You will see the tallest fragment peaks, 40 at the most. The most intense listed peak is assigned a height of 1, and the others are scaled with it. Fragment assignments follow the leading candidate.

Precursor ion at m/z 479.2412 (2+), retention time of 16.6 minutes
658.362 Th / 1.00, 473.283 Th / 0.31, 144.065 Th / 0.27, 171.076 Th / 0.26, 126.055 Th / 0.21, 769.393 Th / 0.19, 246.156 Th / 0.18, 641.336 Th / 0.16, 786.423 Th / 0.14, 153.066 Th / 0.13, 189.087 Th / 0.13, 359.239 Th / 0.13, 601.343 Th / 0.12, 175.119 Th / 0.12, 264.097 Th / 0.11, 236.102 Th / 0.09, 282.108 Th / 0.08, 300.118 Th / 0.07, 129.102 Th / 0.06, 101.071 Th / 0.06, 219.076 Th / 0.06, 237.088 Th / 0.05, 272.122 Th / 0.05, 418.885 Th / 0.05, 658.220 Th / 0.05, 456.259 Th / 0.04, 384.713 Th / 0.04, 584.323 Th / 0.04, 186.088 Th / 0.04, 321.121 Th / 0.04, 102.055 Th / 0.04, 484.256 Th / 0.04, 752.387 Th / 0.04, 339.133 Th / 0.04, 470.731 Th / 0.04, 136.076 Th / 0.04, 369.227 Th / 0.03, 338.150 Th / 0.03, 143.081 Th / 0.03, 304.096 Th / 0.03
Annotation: y1 175.119, y2 246.156, y3 359.239, y4 473.283, y5 601.343, y6 658.362, y7 786.423, b2 300.118, y4-NH3 456.259, y5-NH3 584.323, y6-NH3 641.336, y7-NH3 769.393, b2-H2O 282.108, b3-H2O 339.133, a1 144.065, a2 272.122, parent-NH3²⁺ 470.731, int. QG 186.088, immonium Q 101.071, immonium E 102.055
Likeliest peptide: [Acetyl]-EQGQNLAR (confidence 0.99)
Mods: acetylation on the N-terminus | Formula: C38H64N14O15 | Theoretical neutral mass: 956.4676 Da | Matched intensity: 67% | Cleavages seen: 7 of 7 | Measured neutral mass: 956.468 Da | Residues the ladder does not order: none

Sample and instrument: In terms of species, the sample is from Homo sapiens. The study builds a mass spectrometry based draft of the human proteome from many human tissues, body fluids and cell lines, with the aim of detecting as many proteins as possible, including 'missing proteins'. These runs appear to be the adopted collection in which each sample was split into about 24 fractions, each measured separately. Proteins were subjected to digestion with trypsin. Frag. method: HCD.